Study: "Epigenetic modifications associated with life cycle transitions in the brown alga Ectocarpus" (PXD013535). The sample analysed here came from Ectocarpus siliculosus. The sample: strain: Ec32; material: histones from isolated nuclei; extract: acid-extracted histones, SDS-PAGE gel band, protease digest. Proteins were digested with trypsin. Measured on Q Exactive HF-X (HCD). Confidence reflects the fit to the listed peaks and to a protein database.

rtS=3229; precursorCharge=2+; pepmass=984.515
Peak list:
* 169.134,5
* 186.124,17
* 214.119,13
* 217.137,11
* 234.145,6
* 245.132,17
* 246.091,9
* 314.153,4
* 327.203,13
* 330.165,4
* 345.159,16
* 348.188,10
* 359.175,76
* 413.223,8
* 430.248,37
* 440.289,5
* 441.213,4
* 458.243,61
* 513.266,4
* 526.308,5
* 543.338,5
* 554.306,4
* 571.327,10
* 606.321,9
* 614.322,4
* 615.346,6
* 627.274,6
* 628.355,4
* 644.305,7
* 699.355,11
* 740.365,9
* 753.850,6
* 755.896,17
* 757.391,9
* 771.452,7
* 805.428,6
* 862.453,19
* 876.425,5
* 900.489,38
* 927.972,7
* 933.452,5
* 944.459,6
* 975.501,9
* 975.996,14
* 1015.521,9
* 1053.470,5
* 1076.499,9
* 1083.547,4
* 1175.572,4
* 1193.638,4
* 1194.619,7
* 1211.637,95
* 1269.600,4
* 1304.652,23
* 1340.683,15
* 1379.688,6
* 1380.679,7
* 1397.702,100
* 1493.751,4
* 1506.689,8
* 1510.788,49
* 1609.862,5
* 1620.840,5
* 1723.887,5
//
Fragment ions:
y2 +SK 234.15
y3 +N 348.19
y6 +GPI 615.35
y7 +R 771.45
y8 +E 900.49
y9 +D 1015.52
y11 +PV 1211.64
y11 2+ 606.32
y12 +E 1340.68
y13 +G 1397.70
y13 2+ 699.36
y14 +I 1510.79
y14 2+ 755.90
y15 +V 1609.86
y15 2+ 805.43
y16 +N 1723.89
y16 2+ 862.45
y17 2+ +M 927.97
b2 +IM 245.13
b3 +N 359.18
b4 +V 458.24
b5 +I 571.33
b6 +G 628.36
b7 +E 757.39
b15 1620.84
y11-NH3 1194.62
y13-H2O 1379.69
y13-NH3 1380.68
y14-NH3 1493.75
b4-NH3 441.21
b5-NH3 554.31
b7-NH3 740.37
a2 217.14
a4 430.25
p-H2O 2+ 975.50
p-NH3 2+ 976.00
int. NV-CO 186.12
int. NV 214.12
int. MN 246.09
int. NVI 327.20
int. MNV 345.16
Candidate: IMNVIGEPVDERGPINSK [firm, 99%]
Elemental formula: C84H142N24O28S; Bond coverage: 13 of 17; Source protein: ATP synthase subunit beta (Esi_0327_0021, D7FXG1); Location: 121-138; Order not shown by the fragments: P8-V9, G13-I15, S17-K18